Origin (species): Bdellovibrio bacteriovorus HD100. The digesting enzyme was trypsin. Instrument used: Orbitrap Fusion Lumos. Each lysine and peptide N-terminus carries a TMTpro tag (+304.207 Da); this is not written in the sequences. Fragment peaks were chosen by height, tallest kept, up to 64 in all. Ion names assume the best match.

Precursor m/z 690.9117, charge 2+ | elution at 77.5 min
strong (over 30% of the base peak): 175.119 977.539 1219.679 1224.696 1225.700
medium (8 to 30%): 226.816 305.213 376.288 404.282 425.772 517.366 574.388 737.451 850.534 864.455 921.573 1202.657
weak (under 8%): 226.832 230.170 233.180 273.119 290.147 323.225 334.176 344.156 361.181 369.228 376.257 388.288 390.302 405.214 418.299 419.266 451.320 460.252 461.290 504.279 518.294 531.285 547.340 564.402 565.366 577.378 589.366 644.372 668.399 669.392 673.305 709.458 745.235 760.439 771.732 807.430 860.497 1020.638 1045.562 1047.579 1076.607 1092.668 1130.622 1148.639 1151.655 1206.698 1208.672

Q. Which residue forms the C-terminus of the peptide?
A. Arginine, written R.

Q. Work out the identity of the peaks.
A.
175.119 y1 +R
290.147 y2 +D
361.181 y3 +A
460.252 y4 +V
531.285 y5 +A
644.372 y6 +I
807.430 y7 +Y
864.455 y8 +G
977.539 y9 +L
404.282 b1 +V
517.366 b2 +L
574.388 b3 +G
737.451 b4 +Y
850.534 b5 +I
921.573 b6 +A
1020.638 b7 +V
1206.698 b9 +AD
273.119 y2-NH3
344.156 y3-NH3
376.288 a1
709.458 a4
334.176 LGY internal
405.214 GYIA internal
305.213 cleaved tag

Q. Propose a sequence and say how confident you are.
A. VLGYIAVADR
Chance of being right: 99%

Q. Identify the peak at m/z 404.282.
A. You are looking at b1 at m/z 404.282, which corresponds to the first residue (V), charge 1+.

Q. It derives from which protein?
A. Copper-transporting ATPase copA (copA, Q6ML02), residues 540 to 549.

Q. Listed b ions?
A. b1, b2, b3, b4, b5, b6, b7 and b9.